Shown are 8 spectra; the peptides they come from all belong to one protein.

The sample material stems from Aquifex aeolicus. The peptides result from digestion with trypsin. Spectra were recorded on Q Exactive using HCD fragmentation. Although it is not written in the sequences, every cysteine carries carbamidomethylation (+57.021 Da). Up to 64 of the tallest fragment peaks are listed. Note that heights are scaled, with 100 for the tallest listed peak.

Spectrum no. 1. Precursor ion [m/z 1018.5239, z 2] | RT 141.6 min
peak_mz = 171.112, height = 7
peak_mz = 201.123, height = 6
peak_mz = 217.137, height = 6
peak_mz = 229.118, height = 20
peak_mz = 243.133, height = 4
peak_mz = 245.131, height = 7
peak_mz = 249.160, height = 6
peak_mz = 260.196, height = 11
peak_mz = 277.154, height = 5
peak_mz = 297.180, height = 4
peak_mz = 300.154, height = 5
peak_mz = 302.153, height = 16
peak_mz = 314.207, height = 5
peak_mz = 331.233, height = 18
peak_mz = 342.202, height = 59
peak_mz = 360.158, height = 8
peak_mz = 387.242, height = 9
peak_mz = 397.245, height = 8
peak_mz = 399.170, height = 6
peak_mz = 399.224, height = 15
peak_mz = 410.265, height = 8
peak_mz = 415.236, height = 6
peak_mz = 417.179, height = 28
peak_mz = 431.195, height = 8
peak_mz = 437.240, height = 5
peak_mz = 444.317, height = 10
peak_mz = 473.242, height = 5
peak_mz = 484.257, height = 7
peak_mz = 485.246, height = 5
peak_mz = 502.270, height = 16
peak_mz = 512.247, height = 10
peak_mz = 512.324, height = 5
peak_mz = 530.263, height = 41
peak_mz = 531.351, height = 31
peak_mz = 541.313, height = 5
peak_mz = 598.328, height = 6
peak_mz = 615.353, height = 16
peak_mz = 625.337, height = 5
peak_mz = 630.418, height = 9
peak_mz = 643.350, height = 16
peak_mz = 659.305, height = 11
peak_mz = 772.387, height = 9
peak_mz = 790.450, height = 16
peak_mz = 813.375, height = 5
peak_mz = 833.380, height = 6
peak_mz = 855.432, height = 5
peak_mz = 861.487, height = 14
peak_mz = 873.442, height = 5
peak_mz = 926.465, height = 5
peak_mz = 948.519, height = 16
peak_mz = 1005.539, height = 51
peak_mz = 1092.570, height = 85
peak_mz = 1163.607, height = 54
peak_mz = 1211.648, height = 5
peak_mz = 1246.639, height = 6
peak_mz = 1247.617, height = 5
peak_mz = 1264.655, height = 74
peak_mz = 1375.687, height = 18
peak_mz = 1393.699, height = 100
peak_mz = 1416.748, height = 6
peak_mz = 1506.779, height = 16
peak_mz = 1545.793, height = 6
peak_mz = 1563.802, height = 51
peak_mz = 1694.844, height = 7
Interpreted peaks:
1393.70,y14
1092.57,y11
1264.66,y13
342.20,b3
1163.61,y12
1005.54,y10
1563.80,y16
530.26,b5
531.35,y5
417.18,internal-DLMG
229.12,b2
1375.69,y14-H2O
331.23,y3
1506.78,y15
948.52,y9
302.15,internal-LMG
643.35,b6
790.45,y7
502.27,a5
615.35,a6
861.49,y8
260.20,y2
444.32,y4
630.42,y6
772.39,b7
360.16,internal-DLM
431.20,internal-MGIE
245.13,internal-LM
171.11,internal-GI
1694.84,y17
1246.64,y13-H2O
201.12,a2
217.14,internal-LM-CO
415.24,internal-LMGI
1545.79,y16-H2O
473.24,b4
314.21,a3
300.15,internal-GIE
926.47,b9-H2O
855.43,b8-H2O
1247.62,y13-NH3
873.44,b8
625.34,b6-H2O
243.13,internal-IE
Suggested sequence: LDLMGIETASGSACVSLALK (confident)

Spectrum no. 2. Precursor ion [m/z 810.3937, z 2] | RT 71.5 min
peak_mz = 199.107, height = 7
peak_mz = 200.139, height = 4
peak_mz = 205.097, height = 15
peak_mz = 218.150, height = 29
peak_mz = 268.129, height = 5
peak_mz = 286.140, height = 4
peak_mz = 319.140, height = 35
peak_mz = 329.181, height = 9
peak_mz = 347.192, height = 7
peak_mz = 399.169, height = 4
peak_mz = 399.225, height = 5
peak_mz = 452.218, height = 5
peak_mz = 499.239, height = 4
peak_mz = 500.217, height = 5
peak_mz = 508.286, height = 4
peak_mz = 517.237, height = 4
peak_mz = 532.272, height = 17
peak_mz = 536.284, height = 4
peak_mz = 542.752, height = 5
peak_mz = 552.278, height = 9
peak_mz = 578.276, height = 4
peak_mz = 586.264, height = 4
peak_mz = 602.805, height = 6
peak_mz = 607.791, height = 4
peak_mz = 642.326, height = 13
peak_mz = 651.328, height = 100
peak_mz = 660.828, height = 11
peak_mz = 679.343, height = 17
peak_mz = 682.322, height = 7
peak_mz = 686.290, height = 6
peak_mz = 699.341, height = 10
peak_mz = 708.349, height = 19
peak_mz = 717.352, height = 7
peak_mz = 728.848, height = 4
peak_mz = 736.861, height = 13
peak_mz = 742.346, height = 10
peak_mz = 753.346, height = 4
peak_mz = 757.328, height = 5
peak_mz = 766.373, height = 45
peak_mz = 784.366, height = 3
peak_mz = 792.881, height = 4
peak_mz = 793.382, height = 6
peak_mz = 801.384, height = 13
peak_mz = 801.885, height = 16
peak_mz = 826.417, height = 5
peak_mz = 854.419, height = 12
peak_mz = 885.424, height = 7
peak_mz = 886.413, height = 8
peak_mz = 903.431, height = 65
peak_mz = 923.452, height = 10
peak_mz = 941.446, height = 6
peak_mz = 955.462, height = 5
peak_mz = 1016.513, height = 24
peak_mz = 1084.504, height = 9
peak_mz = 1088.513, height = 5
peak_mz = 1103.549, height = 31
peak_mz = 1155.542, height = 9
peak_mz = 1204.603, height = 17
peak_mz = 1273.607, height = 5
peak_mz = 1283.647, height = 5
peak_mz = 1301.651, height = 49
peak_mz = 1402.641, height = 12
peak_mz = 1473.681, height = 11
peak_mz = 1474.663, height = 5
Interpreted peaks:
651.33,y12++
903.43,y8
1301.65,y12
766.37,y7
319.14,b3
1103.55,y10
218.15,y2
1016.51,y9
708.35,y13++
679.34,y6
532.27,y5
1204.60,y11
801.89,precursor-NH3++
205.10,b2
642.33,y12-H2O++
736.86,y14++
801.38,precursor-H2O++
854.42,b8
1402.64,b13
1473.68,b14
699.34,b7-H2O
552.28,y10++
329.18,y3-H2O
886.41,y8-NH3
347.19,y3
199.11,internal-PT
885.42,y8-H2O
717.35,b7
602.81,y11++
941.45,b9
452.22,y8++
268.13,internal-PTS-H2O
1273.61,b12
500.22,b5-NH3
1283.65,y12-H2O
1088.51,b10
399.23,internal-PTSL
826.42,a8
536.28,internal-PTSLH
200.14,y2-H2O
286.14,internal-PTS
517.24,b5
399.17,b4-NH3
586.26,b6-H2O
Suggested sequence: FGNPTSLHSFGQEAK (confident)

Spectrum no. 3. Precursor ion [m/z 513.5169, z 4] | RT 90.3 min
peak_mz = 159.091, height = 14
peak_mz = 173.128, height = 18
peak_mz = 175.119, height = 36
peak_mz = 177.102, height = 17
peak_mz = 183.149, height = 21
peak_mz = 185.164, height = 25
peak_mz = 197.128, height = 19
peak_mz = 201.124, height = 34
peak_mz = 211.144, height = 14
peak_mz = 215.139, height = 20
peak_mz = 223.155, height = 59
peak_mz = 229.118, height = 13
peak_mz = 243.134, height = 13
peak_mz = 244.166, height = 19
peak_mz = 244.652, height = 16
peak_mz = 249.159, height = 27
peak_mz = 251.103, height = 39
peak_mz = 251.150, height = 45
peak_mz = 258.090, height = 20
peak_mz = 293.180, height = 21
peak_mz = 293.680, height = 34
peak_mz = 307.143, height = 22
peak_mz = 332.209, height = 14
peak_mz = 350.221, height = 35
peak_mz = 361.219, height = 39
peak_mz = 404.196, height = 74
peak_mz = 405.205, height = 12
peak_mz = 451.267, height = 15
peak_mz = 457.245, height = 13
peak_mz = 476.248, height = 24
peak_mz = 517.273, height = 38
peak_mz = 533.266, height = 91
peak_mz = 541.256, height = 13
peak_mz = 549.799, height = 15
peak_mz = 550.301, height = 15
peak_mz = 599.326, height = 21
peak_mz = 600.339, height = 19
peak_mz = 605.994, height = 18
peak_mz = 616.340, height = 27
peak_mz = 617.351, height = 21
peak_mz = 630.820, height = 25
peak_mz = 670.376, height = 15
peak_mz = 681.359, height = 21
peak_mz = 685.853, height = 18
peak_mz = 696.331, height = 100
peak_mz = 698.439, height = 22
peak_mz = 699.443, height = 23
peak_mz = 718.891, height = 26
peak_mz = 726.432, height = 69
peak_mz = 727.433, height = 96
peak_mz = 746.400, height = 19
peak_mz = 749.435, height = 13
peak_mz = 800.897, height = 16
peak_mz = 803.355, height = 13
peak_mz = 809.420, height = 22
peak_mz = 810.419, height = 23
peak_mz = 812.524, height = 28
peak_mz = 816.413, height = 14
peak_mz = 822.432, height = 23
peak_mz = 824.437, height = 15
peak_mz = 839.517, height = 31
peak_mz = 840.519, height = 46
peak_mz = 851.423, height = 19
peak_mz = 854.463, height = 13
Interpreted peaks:
404.20,y3
223.16,a2
251.15,b2
350.22,b3
307.14,y2
681.36,b6
851.42,y14++
685.85,y11++
800.90,y13++
824.44,b14++
451.27,b4
332.21,b3-H2O
541.26,y4
854.46,y7
Suggested sequence: HIVTTEIEHHSILHPCK (confident)

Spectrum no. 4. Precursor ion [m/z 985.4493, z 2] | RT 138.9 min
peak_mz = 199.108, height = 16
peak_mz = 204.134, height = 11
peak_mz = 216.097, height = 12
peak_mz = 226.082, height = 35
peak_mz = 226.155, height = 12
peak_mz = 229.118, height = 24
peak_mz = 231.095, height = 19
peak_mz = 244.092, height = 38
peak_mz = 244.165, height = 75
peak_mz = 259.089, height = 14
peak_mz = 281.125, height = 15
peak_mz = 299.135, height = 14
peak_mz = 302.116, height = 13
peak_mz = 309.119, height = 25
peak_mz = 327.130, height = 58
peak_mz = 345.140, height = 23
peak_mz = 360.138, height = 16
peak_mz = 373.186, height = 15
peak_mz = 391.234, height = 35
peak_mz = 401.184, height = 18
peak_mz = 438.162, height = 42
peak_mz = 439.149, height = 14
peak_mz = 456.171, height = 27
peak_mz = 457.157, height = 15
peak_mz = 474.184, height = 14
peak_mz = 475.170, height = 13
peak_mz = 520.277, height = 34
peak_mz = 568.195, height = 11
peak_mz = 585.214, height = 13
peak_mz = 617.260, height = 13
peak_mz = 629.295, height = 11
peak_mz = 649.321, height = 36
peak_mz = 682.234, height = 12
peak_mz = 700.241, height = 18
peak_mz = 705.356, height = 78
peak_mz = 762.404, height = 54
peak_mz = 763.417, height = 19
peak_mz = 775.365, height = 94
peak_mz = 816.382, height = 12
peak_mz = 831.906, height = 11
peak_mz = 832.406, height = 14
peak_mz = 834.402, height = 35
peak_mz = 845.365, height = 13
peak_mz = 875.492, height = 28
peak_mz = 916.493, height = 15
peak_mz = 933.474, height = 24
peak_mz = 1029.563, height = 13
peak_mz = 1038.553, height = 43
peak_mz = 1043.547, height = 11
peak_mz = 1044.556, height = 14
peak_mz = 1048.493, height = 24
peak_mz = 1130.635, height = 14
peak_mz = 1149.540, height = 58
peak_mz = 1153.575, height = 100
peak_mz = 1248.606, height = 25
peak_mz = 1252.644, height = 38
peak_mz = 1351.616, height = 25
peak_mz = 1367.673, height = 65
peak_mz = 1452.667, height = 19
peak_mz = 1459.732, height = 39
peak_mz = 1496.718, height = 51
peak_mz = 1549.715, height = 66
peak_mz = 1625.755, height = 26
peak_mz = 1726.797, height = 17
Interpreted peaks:
1153.58,y9
244.17,y2
1367.67,y11
327.13,b3-H2O
762.40,y6
1496.72,y12
1038.55,y8
1252.64,y10
244.09,b2
649.32,y5
391.23,y3
226.08,b2-H2O
520.28,y4
875.49,y7
456.17,b4-H2O
1625.76,y13
345.14,b3
700.24,b6-H2O
1726.80,y14
360.14,internal-TEE
457.16,b4-NH3
474.18,b4
475.17,internal-TEED
585.21,b5-H2O
216.10,a2
226.16,y2-H2O
Suggested sequence: ENTEEDVDYILEEFPK (confident)

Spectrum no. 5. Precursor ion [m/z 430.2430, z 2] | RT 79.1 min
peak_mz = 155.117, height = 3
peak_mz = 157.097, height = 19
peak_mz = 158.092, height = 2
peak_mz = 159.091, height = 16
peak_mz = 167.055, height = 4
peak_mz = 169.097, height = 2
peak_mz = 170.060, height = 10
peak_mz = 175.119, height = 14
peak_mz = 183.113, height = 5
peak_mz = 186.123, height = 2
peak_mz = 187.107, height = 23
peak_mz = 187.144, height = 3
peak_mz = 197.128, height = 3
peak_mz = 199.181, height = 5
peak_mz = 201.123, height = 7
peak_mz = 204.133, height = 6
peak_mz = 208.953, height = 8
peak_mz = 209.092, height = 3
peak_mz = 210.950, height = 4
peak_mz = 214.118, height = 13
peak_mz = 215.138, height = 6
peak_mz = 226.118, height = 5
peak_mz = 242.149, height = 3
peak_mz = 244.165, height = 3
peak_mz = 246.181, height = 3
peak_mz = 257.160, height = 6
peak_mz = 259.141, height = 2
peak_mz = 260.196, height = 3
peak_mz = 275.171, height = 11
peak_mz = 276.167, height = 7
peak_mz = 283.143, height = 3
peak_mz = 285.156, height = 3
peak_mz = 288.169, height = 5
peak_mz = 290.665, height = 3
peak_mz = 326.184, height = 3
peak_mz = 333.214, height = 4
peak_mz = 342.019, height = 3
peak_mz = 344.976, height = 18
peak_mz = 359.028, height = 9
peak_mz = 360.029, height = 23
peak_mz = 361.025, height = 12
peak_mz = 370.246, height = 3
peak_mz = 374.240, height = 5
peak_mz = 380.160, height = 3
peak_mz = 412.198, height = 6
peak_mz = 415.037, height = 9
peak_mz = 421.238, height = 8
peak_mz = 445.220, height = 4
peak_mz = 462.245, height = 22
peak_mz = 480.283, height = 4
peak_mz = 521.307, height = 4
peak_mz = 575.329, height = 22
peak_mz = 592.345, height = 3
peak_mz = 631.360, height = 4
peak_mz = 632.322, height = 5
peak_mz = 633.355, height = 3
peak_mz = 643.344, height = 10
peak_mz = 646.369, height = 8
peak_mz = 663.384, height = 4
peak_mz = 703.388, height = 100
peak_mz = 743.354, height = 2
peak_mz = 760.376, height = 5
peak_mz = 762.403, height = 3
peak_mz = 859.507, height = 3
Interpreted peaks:
703.39,y6
575.33,y4
462.25,y3
157.10,b2
159.09,imm. W
175.12,y1
214.12,b3
421.24,precursor-H2O++
646.37,y5
276.17,y2
257.16,a4
288.17,y4++
445.22,y3-NH3
242.15,internal-GAL
285.16,b4
259.14,y2-NH3
186.12,a3
158.09,y1-NH3
Suggested sequence: GVGALWTR (confident)

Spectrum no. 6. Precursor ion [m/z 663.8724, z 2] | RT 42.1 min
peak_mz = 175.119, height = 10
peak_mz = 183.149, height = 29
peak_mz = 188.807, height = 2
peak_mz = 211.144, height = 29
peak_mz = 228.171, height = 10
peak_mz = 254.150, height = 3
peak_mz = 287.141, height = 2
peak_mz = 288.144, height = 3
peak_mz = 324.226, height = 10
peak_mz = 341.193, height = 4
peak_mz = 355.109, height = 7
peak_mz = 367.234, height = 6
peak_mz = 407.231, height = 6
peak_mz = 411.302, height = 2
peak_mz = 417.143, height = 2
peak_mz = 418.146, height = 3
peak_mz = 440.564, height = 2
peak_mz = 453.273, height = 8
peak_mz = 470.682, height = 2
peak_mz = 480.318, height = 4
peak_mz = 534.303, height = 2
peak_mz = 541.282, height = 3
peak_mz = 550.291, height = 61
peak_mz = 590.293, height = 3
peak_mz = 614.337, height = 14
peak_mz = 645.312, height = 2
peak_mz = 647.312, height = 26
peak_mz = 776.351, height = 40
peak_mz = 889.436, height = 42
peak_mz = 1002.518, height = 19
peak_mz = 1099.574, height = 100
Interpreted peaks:
1099.57,y10
550.29,y10++
889.44,y8
776.35,y7
211.14,b2-NH3
647.31,y6
1002.52,y9
614.34,y11++
228.17,b2
324.23,internal-PLI
175.12,y1
453.27,internal-PLIE
541.28,y10-H2O++
590.29,y5
Suggested sequence: VKPLIEGGTQER (confident)

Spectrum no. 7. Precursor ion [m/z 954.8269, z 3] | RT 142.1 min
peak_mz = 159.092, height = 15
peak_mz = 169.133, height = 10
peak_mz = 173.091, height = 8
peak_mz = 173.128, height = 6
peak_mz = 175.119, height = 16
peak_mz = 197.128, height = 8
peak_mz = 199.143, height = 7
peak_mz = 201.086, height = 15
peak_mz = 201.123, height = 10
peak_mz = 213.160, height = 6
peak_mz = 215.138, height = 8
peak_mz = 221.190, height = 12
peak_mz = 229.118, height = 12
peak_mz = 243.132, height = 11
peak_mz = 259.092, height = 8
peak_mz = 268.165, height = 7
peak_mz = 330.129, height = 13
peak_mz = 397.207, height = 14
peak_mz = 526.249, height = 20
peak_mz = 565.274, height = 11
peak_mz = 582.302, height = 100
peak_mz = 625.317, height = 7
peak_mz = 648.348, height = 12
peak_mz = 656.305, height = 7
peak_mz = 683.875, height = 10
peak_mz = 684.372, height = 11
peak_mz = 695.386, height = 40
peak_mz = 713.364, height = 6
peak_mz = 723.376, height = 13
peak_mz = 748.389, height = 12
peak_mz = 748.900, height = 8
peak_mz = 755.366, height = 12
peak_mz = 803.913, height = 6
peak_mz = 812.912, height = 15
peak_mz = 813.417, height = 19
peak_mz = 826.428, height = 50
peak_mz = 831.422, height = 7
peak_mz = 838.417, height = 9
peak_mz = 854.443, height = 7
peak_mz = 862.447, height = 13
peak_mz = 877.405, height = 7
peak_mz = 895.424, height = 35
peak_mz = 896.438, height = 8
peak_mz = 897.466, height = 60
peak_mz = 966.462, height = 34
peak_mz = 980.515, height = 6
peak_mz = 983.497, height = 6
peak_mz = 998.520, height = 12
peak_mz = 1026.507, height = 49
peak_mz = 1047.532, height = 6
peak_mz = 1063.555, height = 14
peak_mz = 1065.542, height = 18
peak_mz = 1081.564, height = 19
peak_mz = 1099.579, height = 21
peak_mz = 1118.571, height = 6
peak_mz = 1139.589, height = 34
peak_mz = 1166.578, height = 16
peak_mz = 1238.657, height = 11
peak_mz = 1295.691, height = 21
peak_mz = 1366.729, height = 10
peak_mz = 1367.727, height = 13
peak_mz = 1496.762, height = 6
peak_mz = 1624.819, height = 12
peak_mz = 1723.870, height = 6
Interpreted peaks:
582.30,y4
897.47,b8
826.43,y6
1026.51,y8
695.39,y5
1139.59,y9
1099.58,b10
1295.69,b12
526.25,internal-PVAEE
813.42,b15++ isotope
1081.56,b10-H2O
175.12,y1
201.09,internal-AE
812.91,b15++
397.21,internal-PVAE
1367.73,y11
862.45,b16++
330.13,internal-AEE
748.39,b14++
998.52,b9
648.35,b12++
1624.82,b15
229.12,internal-EV
243.13,y3++
1238.66,y10
565.27,y4-NH3
684.37,b13++ isotope
201.12,internal-EV-CO
683.88,b13++
169.13,internal-PV-CO
1366.73,b13
197.13,internal-PV
259.09,internal-EE
173.09,internal-AT
268.17,internal-PVA
199.14,b2
625.32,internal-PVAEEV
980.52,b9-H2O
713.36,b6
983.50,b18++
1496.76,y12
213.16,internal-VL
1723.87,b16
803.91,b15-H2O++
Suggested sequence: VVYVDHIATTPVAEEVLEAMLPYFR (confident)

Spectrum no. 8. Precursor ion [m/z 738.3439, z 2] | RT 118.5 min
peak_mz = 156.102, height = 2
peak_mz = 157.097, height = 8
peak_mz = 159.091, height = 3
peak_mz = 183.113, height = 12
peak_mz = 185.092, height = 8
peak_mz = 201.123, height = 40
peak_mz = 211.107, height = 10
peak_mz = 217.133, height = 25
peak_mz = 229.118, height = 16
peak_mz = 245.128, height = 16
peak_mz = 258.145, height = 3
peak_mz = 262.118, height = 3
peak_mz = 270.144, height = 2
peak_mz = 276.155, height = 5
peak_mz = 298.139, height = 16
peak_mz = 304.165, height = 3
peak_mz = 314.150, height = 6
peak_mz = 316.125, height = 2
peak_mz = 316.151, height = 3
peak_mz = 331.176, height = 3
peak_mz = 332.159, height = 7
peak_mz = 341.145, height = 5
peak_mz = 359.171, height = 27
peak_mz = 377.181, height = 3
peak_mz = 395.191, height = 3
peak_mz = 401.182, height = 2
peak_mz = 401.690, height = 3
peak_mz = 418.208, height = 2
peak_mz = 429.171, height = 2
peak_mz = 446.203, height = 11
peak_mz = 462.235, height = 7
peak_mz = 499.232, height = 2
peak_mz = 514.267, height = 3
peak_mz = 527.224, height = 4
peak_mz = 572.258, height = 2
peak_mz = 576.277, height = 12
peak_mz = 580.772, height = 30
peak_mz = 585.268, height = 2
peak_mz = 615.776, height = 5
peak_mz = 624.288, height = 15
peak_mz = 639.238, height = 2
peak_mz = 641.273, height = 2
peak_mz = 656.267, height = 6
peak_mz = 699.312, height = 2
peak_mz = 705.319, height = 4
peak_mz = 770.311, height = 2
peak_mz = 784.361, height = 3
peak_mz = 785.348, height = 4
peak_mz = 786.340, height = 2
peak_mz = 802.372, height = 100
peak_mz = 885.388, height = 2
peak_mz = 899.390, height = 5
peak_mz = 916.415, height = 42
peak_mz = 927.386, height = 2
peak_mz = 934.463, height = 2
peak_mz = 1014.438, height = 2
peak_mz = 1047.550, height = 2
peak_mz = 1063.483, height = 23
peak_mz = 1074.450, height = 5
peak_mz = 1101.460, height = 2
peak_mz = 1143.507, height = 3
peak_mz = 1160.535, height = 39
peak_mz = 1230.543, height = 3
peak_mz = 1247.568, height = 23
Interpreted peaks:
802.37,y6
916.42,y7
201.12,a2
1160.54,y9
580.77,y9++
359.17,internal-PFN
217.13,internal-PF-CO
1063.48,y8
1247.57,y10
229.12,b2
245.13,internal-PF
298.14,b3-H2O
624.29,y10++
576.28,y4
446.20,internal-SPFN
211.11,b2-H2O
185.09,internal-SP
157.10,internal-SP-CO
462.24,y3
332.16,internal-SPF
314.15,internal-SPF-H2O
656.27,internal-PENWE
899.39,y7-NH3
341.15,internal-NPE
276.16,y2
615.78,y10-NH3++
785.35,y6-NH3
705.32,y5
527.22,internal-PENW
262.12,internal-FN
258.15,y2-H2O
395.19,b4-H2O
784.36,y6-H2O
316.15,b3
159.09,imm. W
1143.51,y9-NH3
1230.54,y10-NH3
401.69,y6++
572.26,y9-NH3++
585.27,internal-PFNPE
699.31,internal-PFNPEN
Suggested sequence: EVSPFNPENWEK (confident)

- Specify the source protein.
  cysteine desulfurase (nifS2, O66947).

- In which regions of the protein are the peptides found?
  VVYVDHIATTPVAEEVLEAMLPYFR (10-34), FGNPTSLHSFGQEAK (37-51), HIVTTEIEHHSILHPCK (100-116), GVGALWTR (218-225), VKPLIEGGTQER (230-241), LDLMGIETASGSACVSLALK (322-341), ENTEEDVDYILEEFPK (367-382), EVSPFNPENWEK (389-400).

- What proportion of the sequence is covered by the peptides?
  Together they cover 125 out of 406 residues (31%).